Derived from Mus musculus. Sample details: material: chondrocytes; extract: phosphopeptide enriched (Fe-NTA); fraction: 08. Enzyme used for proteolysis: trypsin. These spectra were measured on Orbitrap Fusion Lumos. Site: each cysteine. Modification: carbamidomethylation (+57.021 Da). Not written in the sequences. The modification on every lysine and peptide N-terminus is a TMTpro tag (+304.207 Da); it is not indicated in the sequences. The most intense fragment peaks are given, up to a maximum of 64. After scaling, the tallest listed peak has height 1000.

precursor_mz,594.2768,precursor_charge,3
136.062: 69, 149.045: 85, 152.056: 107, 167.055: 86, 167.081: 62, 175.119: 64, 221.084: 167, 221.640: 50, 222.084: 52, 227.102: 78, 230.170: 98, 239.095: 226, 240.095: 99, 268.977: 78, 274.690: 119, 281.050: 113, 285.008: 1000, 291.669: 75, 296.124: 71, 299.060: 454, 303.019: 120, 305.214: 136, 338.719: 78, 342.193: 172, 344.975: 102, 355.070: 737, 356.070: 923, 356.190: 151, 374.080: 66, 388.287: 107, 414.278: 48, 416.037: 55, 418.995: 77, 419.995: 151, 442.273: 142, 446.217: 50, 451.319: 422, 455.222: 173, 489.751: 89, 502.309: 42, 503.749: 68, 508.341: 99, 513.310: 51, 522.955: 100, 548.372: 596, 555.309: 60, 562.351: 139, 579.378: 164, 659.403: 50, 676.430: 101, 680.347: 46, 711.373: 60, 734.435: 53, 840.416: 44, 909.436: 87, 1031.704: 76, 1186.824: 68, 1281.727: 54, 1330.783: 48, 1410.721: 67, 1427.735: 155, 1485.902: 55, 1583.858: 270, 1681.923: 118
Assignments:
451.32  y1
579.38  y2
356.19  b4-H3PO4 2+
442.27  b1
562.35  y2-NH3
305.21  cleaved tag
676.43  y3
338.72  y3 2+
291.67  b3-H3PO4 2+
711.37  b4-H3PO4
513.31  b2
221.64  b1 2+
659.40  y3-NH3
414.28  a1
840.42  b5-H3PO4
First choice: HAS(+79.97)EES(+79.97)PQK (prob. 99%)
Share of listed intensity explained: 18%; Bond coverage: 5 of 8; Protein match: Structure-specific endonuclease subunit SLX4 (Slx4, Q6P1D7); Measured neutral mass: 1779.809 Da; Stretches of unproven order: S3-S6